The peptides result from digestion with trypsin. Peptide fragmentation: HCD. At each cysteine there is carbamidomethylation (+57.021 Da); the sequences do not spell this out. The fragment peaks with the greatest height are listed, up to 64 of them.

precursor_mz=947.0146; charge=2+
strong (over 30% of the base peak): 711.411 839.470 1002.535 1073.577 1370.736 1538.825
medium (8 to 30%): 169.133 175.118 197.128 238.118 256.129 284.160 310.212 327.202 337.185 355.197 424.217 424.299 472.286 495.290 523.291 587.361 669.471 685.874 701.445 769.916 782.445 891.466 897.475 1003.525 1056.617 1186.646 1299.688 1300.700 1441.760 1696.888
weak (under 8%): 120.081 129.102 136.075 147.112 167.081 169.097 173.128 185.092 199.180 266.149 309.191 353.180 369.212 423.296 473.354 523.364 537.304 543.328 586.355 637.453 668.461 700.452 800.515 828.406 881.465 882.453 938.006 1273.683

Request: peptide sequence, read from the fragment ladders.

Precursor record: m/z 947.0146 | charge 2+ | neutral mass 1892.015 Da.

y series, C-terminal residue first, counted from water plus a proton (19.018):
y1 175.118: +156.100 = R
y ion 472.286: +297.168 = an unassigned stretch
y ion 543.328: +71.042 = A
y ion 711.411: +168.083 = a gap that fits A + P (order open)
y ion 782.445: +71.034 = A
y ion 839.470: +57.025 = G
y ion 1002.535: +163.065 = Y
y ion 1073.577: +71.042 = A
y ion 1186.646: +113.069 = L/I
y ion 1273.683: +87.037 = S
y ion 1370.736: +97.053 = P
y ion 1441.760: +71.024 = A
y ion 1538.825: +97.065 = P
y ion 1696.888: +158.063 = a gap that fits A + S, or G + T (order open)
From the last y ion up to MH+: 196.13 = a gap that fits P + V (order open)

From the N-terminus, the b series, with one proton (1.007) as its origin:
b2 197.128: +196.121 = a gap that fits P + V (order open)
b3 284.160: +87.032 = S
b4 355.197: +71.037 = A
b6 523.291: +168.094 = a gap that fits A + P (order open)

Together the steps give <gap 196.121>SAPAPSLAYGA<gap 168.083>A<gap 297.168>R, with each open stretch written as its mass. Any L could be I.

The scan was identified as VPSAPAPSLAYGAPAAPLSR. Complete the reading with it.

Gap 196.121 -> VP (196.121)
Gap 168.083 -> PA (168.090)
Gap 297.168 -> PLS (297.169)
The whole peptide comes to 1892.016 Da, against 1892.015 measured.

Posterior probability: 99%
Peak identities: y1 at 175.118; y4 at 472.286; y5 at 543.328; y7 at 711.411; y8 at 782.445; y9 at 839.470; y10 at 1002.535; y11 at 1073.577; y12 at 1186.646; y13 at 1273.683; y14 at 1370.736; y14^2 at 685.874; y15 at 1441.760; y16 at 1538.825; y16^2 at 769.916; y18 at 1696.888; y19^2 at 897.475; b2 at 197.128; b3 at 284.160; b4 at 355.197; b6 at 523.291; b3-H2O at 266.149; b4-H2O at 337.185; a2 at 169.133; a4 at 327.202; a6 at 495.290; prec-H2O^2 at 938.006; internal-PS-H2O at 167.081; internal-AP at 169.097; internal-PS at 185.092; internal-PSA-H2O at 238.118; internal-PSA at 256.129; internal-PSAP at 353.180; internal-APSL at 369.212; internal-PSAPA at 424.217; internal-PAPSLA at 537.304; imm(Y) at 136.075